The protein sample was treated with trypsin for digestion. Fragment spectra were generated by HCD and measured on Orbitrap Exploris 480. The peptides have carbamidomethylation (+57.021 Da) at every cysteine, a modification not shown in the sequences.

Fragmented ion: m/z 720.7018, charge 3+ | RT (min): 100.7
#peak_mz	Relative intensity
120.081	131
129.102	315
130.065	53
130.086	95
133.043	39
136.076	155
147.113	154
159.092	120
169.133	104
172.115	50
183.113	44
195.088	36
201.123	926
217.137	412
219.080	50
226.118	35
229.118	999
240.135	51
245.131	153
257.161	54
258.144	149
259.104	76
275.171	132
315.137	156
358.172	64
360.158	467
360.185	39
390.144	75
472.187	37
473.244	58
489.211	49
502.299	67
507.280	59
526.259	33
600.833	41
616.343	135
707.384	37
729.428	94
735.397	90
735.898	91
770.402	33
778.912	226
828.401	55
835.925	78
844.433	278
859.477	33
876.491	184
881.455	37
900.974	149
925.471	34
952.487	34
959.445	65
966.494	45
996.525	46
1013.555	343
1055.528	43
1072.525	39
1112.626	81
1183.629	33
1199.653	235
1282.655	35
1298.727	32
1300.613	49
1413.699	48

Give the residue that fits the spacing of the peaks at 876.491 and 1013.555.
The separation is 137.064, consistent with histidine (H) at residue mass 137.059.

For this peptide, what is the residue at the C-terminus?
That is lysine (K).

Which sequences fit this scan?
{"DLMIMSGNVSVHFINNLQK": "almost certain"}

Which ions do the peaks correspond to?
  147.113 y1 +K
  275.171 y2 +Q
  502.299 y4 +NL
  616.343 y5 +N
  729.428 y6 +I
  876.491 y7 +F
  1013.555 y8 +H
  507.280 y8²⁺
  1112.626 y9 +V
  1199.653 y10 +S
  1298.727 y11 +V
  735.397 y13²⁺ +GN
  778.912 y14²⁺ +S
  844.433 y15²⁺ +M
  900.974 y16²⁺ +I
  966.494 y17²⁺ +M
  229.118 b2 +DL
  360.158 b3 +M
  473.244 b4 +I
  129.102 y1-H2O
  130.086 y1-NH3
  257.161 y2-H2O
  258.144 y2-NH3
  996.525 y8-NH3
  770.402 y14-NH3²⁺
  835.925 y15-NH3²⁺
  201.123 a2
  217.137 internal LM-CO
  219.080 internal MS
  245.131 internal LM
  259.104 internal SGN
  358.172 internal SGNV
  390.144 internal MSGN
  120.081 immonium F
  735.898 y13²⁺+i

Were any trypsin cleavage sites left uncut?
No.